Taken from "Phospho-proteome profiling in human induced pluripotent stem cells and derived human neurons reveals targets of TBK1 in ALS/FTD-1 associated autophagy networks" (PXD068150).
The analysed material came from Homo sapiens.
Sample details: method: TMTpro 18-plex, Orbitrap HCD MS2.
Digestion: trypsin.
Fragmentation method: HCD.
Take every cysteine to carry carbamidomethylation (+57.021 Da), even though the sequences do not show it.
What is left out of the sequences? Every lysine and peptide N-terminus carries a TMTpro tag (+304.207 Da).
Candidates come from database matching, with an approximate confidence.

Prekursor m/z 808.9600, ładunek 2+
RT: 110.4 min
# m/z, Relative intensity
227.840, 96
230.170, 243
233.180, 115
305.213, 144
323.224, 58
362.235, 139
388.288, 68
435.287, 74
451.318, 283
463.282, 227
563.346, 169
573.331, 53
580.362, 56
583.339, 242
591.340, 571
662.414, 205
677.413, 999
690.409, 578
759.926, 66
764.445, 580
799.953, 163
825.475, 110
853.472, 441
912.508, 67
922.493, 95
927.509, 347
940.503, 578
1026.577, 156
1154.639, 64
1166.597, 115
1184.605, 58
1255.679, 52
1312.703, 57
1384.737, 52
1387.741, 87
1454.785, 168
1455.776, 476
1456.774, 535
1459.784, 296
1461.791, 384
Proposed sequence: GTQVYSPEK [confident]
Modified residues: only the fixed ones
Theoretical neutral mass: 1615.9067 Da
Precursor mass error: -0.8 ppm
Cleavages seen: 8 of 8
Source protein: U5 small nuclear ribonucleoprotein 200 kDa helicase (SNRNP200, O75643)
Position in protein: 830-838
Organism: Homo sapiens
Measured neutral mass: 1615.905 Da
Peak assignments: 677.413 -> y3+; 764.445 -> y4+; 940.503 -> b6+; 690.409 -> b4+; 591.340 -> b3+; 853.472 -> b5+; 927.509 -> y5+; 451.318 -> y1+; 463.282 -> b2+; 662.414 -> a4+; 563.346 -> a3+; 799.953 -> precursor-H2O++; 1026.577 -> y6+; 305.213 -> whole tag; 362.235 -> b1+; 1166.597 -> b8+; 825.475 -> a5+; 922.493 -> b6-H2O+; 435.287 -> a2+; 912.508 -> a6+; 1154.639 -> y7+; 580.362 -> y2+; 573.331 -> b3-H2O+; 1255.679 -> y8+